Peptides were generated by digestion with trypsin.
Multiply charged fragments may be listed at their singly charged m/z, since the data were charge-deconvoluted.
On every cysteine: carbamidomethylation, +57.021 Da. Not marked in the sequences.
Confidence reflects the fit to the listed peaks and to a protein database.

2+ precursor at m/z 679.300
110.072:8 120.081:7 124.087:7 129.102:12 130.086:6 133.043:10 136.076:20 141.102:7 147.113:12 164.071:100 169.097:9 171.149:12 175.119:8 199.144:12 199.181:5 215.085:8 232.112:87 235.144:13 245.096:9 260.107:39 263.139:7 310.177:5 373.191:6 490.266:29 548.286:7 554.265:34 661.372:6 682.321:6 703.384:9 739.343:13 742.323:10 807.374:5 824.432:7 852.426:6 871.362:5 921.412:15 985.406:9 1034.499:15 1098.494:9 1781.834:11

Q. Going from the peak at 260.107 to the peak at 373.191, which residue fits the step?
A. With a residue mass of 113.084, leucine or isoleucine (L/I) matches the gap of 113.084.

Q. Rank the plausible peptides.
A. CVLNEGMPM(+15.99)YK
Match probability: 0.98
Runners-up: none in contention

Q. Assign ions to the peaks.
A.
| m/z | ion |
|---|---|
| 147.113 | y1 +K |
| 310.177 | y2 +Y |
| 554.265 | y4 +PM(+15.99) |
| 742.323 | y6 +GM |
| 871.362 | y7 +E |
| 985.406 | y8 +N |
| 1098.494 | y9 +L |
| 260.107 | b2 +CV |
| 373.191 | b3 +L |
| 129.102 | y1-H2O |
| 130.086 | y1-NH3 |
| 490.266 | y4-CH4SO |
| 807.374 | y7-CH4SO |
| 921.412 | y8-CH4SO |
| 1034.499 | y9-CH4SO |
| 133.043 | a1 |
| 232.112 | a2 |
| 245.096 | PM(+15.99) internal |
| 136.076 | imm(Y) |